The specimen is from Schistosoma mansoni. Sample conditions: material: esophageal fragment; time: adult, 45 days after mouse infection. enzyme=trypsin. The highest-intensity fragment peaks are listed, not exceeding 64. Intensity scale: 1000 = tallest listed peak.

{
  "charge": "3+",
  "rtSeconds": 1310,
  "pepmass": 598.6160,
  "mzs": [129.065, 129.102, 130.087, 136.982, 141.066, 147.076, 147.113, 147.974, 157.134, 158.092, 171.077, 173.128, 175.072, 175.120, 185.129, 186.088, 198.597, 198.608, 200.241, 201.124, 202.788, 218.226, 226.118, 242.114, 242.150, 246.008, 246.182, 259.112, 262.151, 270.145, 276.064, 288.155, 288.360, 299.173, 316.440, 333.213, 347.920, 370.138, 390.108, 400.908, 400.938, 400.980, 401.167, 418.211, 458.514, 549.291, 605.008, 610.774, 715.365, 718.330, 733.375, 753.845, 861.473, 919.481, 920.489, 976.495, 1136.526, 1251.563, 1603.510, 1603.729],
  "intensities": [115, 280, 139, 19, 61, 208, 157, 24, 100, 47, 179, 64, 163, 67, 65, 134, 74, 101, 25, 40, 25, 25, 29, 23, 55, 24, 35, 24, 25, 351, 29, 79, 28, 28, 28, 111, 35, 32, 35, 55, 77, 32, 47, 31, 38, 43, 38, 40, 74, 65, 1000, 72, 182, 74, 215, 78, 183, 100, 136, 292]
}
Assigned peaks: [(147.113, "y1 +K"), (246.182, "y2 +V"), (333.213, "y3 +S"), (549.291, "y5 +SE"), (733.375, "y7 +PS"), (861.473, "y8 +K"), (976.495, "y9 +D"), (1136.526, "y10 +C[+57.0215]"), (718.330, "y13^2 +NAN"), (753.845, "y14^2 +A"), (175.072, "b2 +SS"), (288.155, "b3 +L"), (129.102, "y1-H2O"), (130.087, "y1-NH3"), (715.365, "y7-H2O"), (270.145, "b3-H2O"), (147.076, "a2"), (157.134, "internal LA-CO"), (158.092, "internal AN-CO"), (173.128, "internal SL-CO"), (185.129, "internal LA"), (186.088, "internal AN"), (201.124, "internal SL"), (276.064, "internal C[+57.0215]D"), (299.173, "internal LAN"), (390.108, "internal NC[+57.0215]D"), (401.167, "internal PSSE")]
Call: SSLANANC[+57.0215]DKPSSESVK, probability 99%
Modified residues: carbamidomethylation on C8
Chemical formula: C71H120N22O30S
Precursor error: +0.0 ppm
Matched intensity: 64%
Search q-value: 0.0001
Precursor neutral mass: 1792.826 Da
Order not fixed by the main ion series: N5-N7, P11-S12, S13-E14